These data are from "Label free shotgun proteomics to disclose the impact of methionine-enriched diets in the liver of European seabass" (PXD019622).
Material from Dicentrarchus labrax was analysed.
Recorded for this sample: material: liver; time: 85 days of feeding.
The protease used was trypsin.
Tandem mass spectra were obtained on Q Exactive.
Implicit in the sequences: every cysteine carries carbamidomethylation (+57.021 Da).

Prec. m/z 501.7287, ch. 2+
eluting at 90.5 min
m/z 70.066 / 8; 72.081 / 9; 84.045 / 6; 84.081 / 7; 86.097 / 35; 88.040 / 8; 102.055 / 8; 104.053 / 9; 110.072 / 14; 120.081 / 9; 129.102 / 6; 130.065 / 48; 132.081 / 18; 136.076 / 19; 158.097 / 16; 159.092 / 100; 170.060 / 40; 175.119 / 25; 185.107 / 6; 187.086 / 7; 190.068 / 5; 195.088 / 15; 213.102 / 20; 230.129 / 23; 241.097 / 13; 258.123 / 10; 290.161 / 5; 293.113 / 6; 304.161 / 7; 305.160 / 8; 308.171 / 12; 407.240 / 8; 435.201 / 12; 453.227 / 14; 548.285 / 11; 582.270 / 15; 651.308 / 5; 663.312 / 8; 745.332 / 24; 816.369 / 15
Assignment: WAYEMFR [0.99]
PTMs: none | Calculated mass: 1001.4429 Da | Precursor mass error: -0.1 ppm | Matched intensity: 46% | Bond coverage: 5 of 6 | From protein: acetyl-CoA carboxylase (acaca, A0A8C4HG19) | Protein positions: 178-184 | Measured neutral mass: 1001.443 Da | Residues whose order the peaks leave open: M5-F6
Marked peaks: 84.045 -> imm(E-H2O); 102.055 -> imm(E); 104.053 -> imm(M); 120.081 -> imm(F); 136.076 -> imm(Y); 159.092 -> imm(W); 175.119 -> y1; 230.129 -> a2; 258.123 -> b2; 293.113 -> YE internal; 305.160 -> y2-NH3; 453.227 -> y3; 582.270 -> y4; 745.332 -> y5; 816.369 -> y6